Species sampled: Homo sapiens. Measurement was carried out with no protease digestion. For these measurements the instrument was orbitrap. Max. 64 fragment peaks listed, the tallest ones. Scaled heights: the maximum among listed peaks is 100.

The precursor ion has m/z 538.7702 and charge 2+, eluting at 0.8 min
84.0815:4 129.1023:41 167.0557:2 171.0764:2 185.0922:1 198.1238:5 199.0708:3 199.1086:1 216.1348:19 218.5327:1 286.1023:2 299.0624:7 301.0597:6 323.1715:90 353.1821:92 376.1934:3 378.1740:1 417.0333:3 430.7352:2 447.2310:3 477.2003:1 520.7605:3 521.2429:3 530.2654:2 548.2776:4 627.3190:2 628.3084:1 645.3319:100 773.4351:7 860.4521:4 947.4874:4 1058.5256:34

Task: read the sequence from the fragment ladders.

The precursor, m/z 538.7702 with charge state 2+, has neutral mass 1075.526 Da.

y-ion ladder, read starting at the C-terminus, from H2O plus a proton (19.018):
y 376.1934: +357.1756 = a gap (residues unknown)
y 447.2310: +71.0376 = A
y 548.2776: +101.0466 = T
y 645.3319: +97.0543 = P
y 773.4351: +128.1032 = K
y 860.4521: +87.0170 = S
y 947.4874: +87.0353 = S
Going from the last y ion to the whole peptide (MH+): 129.05 = E

Putting the steps together: ESSKPTA(357.1756 Da). This is not a full sequence.

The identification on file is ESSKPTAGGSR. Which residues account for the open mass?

357.1756 = GGSR (calculated 357.176)
The peptide's calculated mass is 1075.526 Da.

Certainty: confident, 99%
Ion assignments: 376.1934 -> y4 | 447.2310 -> y5 +A | 548.2776 -> y6 +T | 645.3319 -> y7 +P | 323.1715 -> y7++ | 773.4351 -> y8 +K | 860.4521 -> y9 +S | 430.7352 -> y9++ | 947.4874 -> y10 +S | 627.3190 -> y7-H2O | 628.3084 -> y7-NH3 | 199.0708 -> b2-H2O | 286.1023 -> b3-H2O | 530.2654 -> precursor-NH3++ | 198.1238 -> int SK-H2O | 199.1086 -> int PT | 216.1348 -> int SK | 84.0815 -> K-NH3 immonium